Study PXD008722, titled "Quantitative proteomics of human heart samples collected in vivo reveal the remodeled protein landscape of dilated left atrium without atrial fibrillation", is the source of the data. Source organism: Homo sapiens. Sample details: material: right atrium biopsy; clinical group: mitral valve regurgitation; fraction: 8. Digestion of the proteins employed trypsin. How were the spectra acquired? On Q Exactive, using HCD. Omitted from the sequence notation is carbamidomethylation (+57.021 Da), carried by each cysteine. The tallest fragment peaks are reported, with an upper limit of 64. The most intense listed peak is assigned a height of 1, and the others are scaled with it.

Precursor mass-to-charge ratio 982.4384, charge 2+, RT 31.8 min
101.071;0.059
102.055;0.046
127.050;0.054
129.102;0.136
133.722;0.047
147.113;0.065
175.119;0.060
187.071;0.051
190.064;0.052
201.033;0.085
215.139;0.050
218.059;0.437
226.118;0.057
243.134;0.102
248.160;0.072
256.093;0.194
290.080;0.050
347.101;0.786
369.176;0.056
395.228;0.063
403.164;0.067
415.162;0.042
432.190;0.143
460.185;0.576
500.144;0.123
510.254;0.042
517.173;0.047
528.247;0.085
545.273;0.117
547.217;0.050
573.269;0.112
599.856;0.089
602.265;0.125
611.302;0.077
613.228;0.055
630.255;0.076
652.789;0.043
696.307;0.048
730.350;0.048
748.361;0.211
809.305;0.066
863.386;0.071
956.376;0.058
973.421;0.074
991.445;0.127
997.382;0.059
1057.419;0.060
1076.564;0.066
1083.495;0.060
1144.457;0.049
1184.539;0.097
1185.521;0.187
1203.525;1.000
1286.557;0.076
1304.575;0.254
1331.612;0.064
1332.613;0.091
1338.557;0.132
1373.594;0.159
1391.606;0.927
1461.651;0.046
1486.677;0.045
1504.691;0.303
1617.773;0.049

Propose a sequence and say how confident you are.
GCELISTPDQDHTDFTK, 99%

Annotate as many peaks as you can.
- y10, 1203.53
- y12, 1391.61
- b3, 347.10
- b4, 460.19
- b2, 218.06
- y13, 1504.69
- y11, 1304.58
- y6, 748.36
- y10-H2O, 1185.52
- y12-H2O, 1373.59
- a4, 432.19
- y1-H2O, 129.10
- y8, 991.45
- y10^2, 602.27
- a5, 545.27
- b5, 573.27
- EL internal, 243.13
- y5, 611.30
- y11-H2O, 1286.56
- b9, 973.42
- y2, 248.16
- y7, 863.39
- CEL internal, 403.16
- y1, 147.11
- y3, 395.23
- imm Q, 101.07
- a2, 190.06
- CE internal, 290.08
- EL-CO internal, 215.14
- y14, 1617.77
- y6-H2O, 730.35
- y12^2, 696.31
- imm E, 102.06
- y13-H2O, 1486.68
- y11^2, 652.79
- y4, 510.25

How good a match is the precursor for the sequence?
The calculated m/z comes out at 982.4387, for an error of -0.3 ppm.

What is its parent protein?
Thiamine pyrophosphokinase 1 (TPK1, Q9H3S4), residues 87 to 103.

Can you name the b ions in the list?
b2, b3, b4, b5 and b9.

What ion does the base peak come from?
The annotation at m/z 1203.525 is y10, which stands for the last 10 residues (PDQDHTDFTK), charge 1+.